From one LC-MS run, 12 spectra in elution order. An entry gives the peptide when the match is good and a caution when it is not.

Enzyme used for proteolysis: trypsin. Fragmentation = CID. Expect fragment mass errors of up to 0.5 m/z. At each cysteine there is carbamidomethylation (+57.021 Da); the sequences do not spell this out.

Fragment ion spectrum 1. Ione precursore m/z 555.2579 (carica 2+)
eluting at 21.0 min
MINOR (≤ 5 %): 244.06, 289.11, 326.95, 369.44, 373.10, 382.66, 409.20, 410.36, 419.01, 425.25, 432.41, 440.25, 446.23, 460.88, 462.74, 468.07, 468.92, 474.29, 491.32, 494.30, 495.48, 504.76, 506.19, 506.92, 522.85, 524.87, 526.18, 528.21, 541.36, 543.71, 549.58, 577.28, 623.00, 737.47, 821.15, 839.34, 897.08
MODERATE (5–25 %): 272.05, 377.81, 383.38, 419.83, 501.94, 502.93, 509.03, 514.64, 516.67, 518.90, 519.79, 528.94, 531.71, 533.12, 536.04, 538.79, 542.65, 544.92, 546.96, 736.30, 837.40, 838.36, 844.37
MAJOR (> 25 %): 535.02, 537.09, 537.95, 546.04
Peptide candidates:
1. DGVTCSTVNR as its M+1 isotope	0.35
What each peak is: {"a3": 244.06, "b3": 272.05, "y2": 289.11, "b4": 373.10, "b5": 533.12, "precursor-H2O++": 546.04, "y6": 736.30, "y6 isotope": 737.47, "y7": 837.40, "y7 isotope": 838.36}

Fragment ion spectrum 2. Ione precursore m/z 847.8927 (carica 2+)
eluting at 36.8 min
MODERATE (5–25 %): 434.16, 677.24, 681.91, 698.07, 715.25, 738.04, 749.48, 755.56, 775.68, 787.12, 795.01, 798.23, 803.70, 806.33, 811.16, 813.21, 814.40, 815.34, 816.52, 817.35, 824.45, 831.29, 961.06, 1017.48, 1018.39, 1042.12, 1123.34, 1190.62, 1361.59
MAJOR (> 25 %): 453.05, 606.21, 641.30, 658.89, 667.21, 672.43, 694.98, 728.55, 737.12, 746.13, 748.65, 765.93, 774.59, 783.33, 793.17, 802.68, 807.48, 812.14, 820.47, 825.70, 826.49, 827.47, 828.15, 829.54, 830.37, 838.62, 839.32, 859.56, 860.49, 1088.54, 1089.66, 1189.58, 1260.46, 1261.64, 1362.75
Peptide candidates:
1. RIFGDQDNAATATEGQ as its M+1 isotope	0.99
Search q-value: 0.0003
What each peak is: {"y4": 434.16, "y6": 606.21, "y7": 677.24, "b14++": 746.13, "y8": 748.65, "b15++": 774.59, "b7-H2O": 814.40, "b7-NH3": 815.34, "precursor-H2O++": 838.62, "b9": 1017.48, "b10": 1088.54, "b10 isotope": 1089.66, "b11": 1189.58, "b11 isotope": 1190.62, "b13": 1361.59}

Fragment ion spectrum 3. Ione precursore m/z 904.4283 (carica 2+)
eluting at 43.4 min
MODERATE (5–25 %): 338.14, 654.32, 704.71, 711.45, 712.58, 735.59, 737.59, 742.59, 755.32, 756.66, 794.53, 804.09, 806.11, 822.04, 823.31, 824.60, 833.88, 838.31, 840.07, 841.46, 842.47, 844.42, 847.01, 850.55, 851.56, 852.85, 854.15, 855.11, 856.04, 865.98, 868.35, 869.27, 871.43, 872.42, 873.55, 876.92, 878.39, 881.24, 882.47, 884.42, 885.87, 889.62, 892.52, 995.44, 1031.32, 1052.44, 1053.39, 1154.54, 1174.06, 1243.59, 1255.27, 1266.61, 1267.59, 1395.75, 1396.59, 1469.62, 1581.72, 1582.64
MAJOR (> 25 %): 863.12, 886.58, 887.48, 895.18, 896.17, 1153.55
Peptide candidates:
1. KPWEITGPCSSPEYR as its M+1 isotope	0.99
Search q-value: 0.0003
What each peak is: {"y2": 338.14, "b5": 654.32, "b13++": 735.59, "b6-H2O": 737.59, "b6": 755.32, "b7-H2O": 794.53, "y14++": 840.07, "b8-NH3": 892.52, "precursor-H2O++": 895.18, "y8": 995.44, "y9": 1052.44, "y9 isotope": 1053.39, "y10": 1153.55, "y10 isotope": 1154.54, "b11": 1243.59, "y11": 1266.61, "y12": 1395.75, "y12 isotope": 1396.59, "b13": 1469.62, "y13": 1581.72}

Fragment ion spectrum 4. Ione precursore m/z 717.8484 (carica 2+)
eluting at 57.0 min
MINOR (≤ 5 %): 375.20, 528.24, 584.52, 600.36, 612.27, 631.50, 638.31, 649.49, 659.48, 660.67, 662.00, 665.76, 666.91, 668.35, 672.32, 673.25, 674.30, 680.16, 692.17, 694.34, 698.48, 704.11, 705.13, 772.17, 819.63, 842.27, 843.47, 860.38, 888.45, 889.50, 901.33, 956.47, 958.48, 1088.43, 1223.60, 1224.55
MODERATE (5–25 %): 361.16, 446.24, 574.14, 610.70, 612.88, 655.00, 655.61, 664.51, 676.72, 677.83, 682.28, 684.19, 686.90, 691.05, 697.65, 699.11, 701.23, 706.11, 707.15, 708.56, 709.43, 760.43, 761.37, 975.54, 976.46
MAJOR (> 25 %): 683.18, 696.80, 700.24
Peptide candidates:
1. ESELSQWQADLK as its M+1 isotope	0.90
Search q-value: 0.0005
What each peak is: {"y3": 375.20, "y4": 446.24, "b5-H2O": 528.24, "precursor-H2O++": 708.56, "y6": 760.43, "y6 isotope": 761.37, "b7": 860.38, "y7": 888.45, "y7 isotope": 889.50, "y8-NH3": 958.48, "y8": 975.54, "y8 isotope": 976.46, "y9": 1088.43}

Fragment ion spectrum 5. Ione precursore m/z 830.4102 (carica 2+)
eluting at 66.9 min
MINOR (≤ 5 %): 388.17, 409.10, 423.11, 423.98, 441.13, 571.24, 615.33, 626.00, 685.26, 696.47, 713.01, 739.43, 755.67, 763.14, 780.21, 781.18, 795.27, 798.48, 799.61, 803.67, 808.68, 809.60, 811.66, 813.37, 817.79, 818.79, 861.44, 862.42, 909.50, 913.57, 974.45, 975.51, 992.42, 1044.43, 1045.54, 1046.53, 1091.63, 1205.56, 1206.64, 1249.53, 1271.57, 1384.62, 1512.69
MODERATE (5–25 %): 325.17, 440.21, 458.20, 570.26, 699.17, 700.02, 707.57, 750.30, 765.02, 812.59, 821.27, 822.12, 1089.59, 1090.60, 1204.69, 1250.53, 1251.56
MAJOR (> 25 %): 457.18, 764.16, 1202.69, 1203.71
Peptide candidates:
1. AYTDYALDMNLIQK as its M+1 isotope	0.90
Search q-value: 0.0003
What each peak is: {"y3": 388.17, "y5": 615.33, "b6": 685.26, "y12++": 713.01, "b7-H2O": 780.21, "b7": 798.48, "y7": 861.44, "y8": 974.45, "b9": 1044.43, "y9": 1045.54, "y9 isotope": 1046.53, "b11": 1271.57, "b12": 1384.62, "b13": 1512.69}

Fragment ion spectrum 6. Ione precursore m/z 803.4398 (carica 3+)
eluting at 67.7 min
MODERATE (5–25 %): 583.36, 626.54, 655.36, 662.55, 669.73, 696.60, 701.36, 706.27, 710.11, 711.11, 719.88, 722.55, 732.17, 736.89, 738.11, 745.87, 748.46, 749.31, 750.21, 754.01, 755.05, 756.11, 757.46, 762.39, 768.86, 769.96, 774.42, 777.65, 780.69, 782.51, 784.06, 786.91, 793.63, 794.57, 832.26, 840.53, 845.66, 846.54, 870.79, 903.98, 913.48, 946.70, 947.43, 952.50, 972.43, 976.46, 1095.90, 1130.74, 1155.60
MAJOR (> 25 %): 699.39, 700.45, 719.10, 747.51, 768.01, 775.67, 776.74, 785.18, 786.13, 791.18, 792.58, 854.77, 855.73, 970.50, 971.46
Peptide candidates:
1. GAATYVLHTALGPALGLTPSPEAAK as its M+2 isotope	0.85
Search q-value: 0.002
What each peak is: {"y13++": 626.54, "b14++": 662.55, "y7": 699.39, "y7 isotope": 700.45, "b15++": 719.10, "b18++": 854.77, "y9": 913.48, "b20++": 946.70, "y10": 970.50, "b24++ or y23-H2O++": 1130.74, "b12": 1155.60}

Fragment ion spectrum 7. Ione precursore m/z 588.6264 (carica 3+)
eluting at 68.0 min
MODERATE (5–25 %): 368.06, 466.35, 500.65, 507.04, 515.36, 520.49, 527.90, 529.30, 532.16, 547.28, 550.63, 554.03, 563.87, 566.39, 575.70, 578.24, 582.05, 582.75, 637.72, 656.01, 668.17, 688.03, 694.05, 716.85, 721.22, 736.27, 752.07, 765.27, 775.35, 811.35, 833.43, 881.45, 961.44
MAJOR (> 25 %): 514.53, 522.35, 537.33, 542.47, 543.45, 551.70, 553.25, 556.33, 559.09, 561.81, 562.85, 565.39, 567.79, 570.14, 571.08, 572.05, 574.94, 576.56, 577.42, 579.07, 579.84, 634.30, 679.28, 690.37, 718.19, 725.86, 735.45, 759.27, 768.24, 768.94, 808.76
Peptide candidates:
1. THVDILSDFTPDFGAK as its M+1 isotope	0.99
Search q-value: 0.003
What each peak is: {"y5": 537.33, "b10++": 565.39, "y6": 634.30, "y12++": 656.01, "b6": 679.28, "y7": 735.45, "y7 isotope": 736.27, "b15++": 808.76, "b8": 881.45}

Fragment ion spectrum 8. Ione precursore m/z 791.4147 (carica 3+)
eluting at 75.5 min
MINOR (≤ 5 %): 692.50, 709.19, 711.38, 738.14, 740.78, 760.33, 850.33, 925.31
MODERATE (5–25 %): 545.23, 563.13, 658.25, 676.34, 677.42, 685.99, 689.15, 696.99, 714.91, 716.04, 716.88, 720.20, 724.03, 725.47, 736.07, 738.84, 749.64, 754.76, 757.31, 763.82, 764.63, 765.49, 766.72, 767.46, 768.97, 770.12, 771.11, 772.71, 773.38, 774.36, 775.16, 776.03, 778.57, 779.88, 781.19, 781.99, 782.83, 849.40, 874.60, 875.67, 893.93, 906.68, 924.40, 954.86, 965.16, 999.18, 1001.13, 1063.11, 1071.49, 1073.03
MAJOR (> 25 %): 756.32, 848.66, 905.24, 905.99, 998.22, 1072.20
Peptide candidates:
1. TQM[+15.9949]SVLPEPNATIGALTHSFIK as its M+1 isotope	0.40
2. TQM[+15.9949]SVLPEPNATIGALTHSFLK as its M+1 isotope	0.40
These differ only by I and L, which have the same mass.
What each peak is, assuming the first: {"b5-H2O": 545.23, "b5": 563.13, "b6-H2O": 658.25, "b6": 676.34, "y20+++": 714.91, "b7-NH3": 756.32, "b7-NH3 isotope": 757.31, "b15++": 763.82, "b7": 773.38, "y16++": 848.66, "y17++": 905.24, "y18++": 954.86, "y19++": 998.22, "y20++": 1071.49}

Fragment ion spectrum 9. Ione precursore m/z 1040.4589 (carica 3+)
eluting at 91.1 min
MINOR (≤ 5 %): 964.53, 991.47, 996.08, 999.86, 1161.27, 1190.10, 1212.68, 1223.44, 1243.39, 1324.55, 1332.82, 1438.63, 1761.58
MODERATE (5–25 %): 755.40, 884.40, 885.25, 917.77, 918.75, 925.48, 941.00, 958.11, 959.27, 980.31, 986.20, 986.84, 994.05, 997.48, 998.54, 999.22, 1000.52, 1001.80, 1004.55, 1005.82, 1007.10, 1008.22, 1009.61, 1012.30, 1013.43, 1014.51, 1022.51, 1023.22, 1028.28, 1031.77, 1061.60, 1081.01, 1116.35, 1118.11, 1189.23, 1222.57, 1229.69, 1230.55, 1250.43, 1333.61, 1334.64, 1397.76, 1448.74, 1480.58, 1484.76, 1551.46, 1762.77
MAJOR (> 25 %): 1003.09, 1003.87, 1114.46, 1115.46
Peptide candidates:
1. MIEWDPWGVPDDYECEVIEDDAPIPK as its M+1 isotope	0.60
What each peak is: {"y7": 755.40, "y8": 884.40, "y8 isotope": 885.25, "y9": 997.48, "y9 isotope": 998.54, "y17++": 1003.09, "b16++": 1012.30, "b17++": 1061.60, "y19++": 1081.01, "b9": 1114.46, "b9 isotope": 1115.46, "b18++": 1118.11, "y21++": 1222.57}

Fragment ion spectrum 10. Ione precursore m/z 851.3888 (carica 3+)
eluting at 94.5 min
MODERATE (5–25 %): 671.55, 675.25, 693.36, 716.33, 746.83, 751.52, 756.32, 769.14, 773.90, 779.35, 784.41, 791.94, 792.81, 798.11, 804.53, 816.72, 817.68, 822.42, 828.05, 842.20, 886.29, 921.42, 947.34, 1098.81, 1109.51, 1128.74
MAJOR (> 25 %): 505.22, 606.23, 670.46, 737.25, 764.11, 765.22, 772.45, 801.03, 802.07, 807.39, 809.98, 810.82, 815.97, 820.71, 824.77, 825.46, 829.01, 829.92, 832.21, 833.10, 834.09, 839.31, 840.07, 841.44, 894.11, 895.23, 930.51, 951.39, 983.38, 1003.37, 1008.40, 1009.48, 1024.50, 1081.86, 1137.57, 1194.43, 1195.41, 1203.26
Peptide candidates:
1. DSQNTFAMLTTFNEVDMTNLMK as its M+1 isotope	0.99
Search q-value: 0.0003
What each peak is: {"y4": 505.22, "y5": 606.23, "y6": 737.25, "y13++": 772.45, "b14-H2O++": 791.94, "b14++": 801.03, "y14++": 829.01, "b15-H2O++": 841.44, "b8": 895.23, "y8": 951.39, "y17++": 1003.37, "b9": 1008.40, "b9 isotope": 1009.48, "b10": 1109.51, "b20++": 1137.57, "y10": 1194.43, "b21++": 1203.26}

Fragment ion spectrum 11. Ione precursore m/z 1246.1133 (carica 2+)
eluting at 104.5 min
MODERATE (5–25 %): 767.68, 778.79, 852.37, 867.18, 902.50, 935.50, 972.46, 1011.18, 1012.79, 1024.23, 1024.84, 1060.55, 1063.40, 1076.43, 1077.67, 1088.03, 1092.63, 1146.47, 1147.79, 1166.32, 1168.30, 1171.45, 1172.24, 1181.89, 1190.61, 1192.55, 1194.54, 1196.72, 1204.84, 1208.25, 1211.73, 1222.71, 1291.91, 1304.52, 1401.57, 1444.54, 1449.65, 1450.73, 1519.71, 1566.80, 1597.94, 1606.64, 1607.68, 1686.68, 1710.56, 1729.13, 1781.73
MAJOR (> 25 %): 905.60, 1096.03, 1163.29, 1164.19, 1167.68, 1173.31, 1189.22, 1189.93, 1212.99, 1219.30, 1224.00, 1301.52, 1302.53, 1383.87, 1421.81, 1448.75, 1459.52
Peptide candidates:
1. NLEDLWLSAFPIGTEWENIDK as its M+1 isotope	0.65
What each peak is: {"y11": 1301.52, "y11 isotope": 1302.53, "y12": 1448.75, "y12 isotope": 1449.65, "y13": 1519.71, "y14": 1606.64, "y14 isotope": 1607.68, "b15": 1686.68}

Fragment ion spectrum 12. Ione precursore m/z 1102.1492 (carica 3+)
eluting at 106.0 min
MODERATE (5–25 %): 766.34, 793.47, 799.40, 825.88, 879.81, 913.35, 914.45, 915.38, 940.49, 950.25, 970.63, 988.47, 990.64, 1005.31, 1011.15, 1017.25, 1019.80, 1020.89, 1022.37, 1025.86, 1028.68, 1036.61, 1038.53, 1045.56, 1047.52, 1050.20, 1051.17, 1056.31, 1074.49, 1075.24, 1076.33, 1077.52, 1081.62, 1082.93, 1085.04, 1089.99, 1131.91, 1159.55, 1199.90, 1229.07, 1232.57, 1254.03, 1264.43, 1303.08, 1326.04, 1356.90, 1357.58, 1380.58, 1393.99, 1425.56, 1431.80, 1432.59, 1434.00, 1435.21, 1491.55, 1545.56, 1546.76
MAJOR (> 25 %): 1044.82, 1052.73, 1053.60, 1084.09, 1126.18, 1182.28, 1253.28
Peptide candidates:
1. LASGGGPDGSPDSGGDFAGDNPFSDIFTDIFDR as its M+1 isotope	0.90
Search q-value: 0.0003
What each peak is: {"y6": 766.34, "b10": 799.40, "y7": 913.35, "b23++": 1038.53, "y19++": 1075.24, "y23++": 1253.28, "b18": 1545.56}